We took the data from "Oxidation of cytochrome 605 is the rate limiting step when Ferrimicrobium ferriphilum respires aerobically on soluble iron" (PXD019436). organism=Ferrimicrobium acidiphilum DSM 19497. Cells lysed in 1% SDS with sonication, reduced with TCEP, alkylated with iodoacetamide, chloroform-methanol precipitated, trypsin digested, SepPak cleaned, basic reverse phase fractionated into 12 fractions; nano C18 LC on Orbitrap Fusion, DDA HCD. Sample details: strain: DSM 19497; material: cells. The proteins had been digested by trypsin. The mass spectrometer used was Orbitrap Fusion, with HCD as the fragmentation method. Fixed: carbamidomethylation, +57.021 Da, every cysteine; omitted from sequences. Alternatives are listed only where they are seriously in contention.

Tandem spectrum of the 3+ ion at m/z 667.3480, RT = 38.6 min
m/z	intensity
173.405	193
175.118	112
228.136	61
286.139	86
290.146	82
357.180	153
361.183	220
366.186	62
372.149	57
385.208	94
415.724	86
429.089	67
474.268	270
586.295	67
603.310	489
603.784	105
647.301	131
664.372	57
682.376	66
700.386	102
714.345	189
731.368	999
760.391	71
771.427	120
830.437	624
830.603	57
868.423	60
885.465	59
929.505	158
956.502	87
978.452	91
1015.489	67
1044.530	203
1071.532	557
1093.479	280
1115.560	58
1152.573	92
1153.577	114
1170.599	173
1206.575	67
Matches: {"LGDVTTLANADVVQEIADR": "99%"}
Elemental formula: C84H142N24O32
Theoretical neutral mass: 1999.0222 Da
Mass error: -0.0 ppm
Bond coverage: 14 of 18
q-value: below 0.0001
Stretches of unproven order: L1-D3, T5-L7
Fragment assignments: 175.118 is y1+ | 228.136 is VQ internal | 286.139 is b3+ | 290.146 is y2+ | 357.180 is y6-H2O++ | 361.183 is y3+ | 366.186 is y6++ | 372.149 is ANAD internal | 385.208 is b4+ | 415.724 is y7++ | 474.268 is y4+ | 603.310 is y5+ | 682.376 is b7-H2O+ | 700.386 is b7+ | 714.345 is y6-NH3+ | 731.368 is y6+ | 771.427 is b8+ | 830.437 is y7+ | 885.465 is b9+ | 929.505 is y8+ | 956.502 is b10+ | 1044.530 is y9+ | 1071.532 is b11+ | 1115.560 is y10+ | 1153.577 is b12-NH3+ | 1170.599 is b12+